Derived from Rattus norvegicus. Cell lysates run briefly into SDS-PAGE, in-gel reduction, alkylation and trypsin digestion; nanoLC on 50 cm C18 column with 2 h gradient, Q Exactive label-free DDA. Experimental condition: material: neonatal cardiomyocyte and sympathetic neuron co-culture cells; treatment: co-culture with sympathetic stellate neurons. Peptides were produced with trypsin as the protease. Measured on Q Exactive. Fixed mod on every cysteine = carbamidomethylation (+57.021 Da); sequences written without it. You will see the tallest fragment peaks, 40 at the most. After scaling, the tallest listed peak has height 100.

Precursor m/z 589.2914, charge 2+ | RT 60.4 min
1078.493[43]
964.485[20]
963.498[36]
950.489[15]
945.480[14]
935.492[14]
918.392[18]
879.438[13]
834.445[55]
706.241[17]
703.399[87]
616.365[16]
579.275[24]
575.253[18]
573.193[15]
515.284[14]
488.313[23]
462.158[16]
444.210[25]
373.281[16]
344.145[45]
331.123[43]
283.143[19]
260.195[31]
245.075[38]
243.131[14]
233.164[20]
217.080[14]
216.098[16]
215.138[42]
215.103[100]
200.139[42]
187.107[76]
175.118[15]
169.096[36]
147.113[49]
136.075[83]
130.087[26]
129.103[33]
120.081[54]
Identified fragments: [(147.113, "y1 +K"), (260.195, "y2 +I"), (373.281, "y3 +I"), (488.313, "y4 +D"), (616.365, "y5 +Q"), (703.399, "y6 +S"), (834.445, "y7 +M"), (963.498, "y8 +E"), (1078.493, "y9 +D"), (215.103, "b2 +VD"), (344.145, "b3 +E"), (918.392, "b8"), (129.103, "y1-H2O"), (130.087, "y1-NH3"), (945.480, "y8-H2O"), (187.107, "a2"), (216.098, "int SQ"), (217.080, "int DE-CO"), (245.075, "int DE"), (331.123, "int SQD"), (444.210, "int SQDI")]
Candidate: VDEMSQDIIK
Match probability: 99%
Chemical formula: C49H84N12O19S
Precursor mass error: -1.2 ppm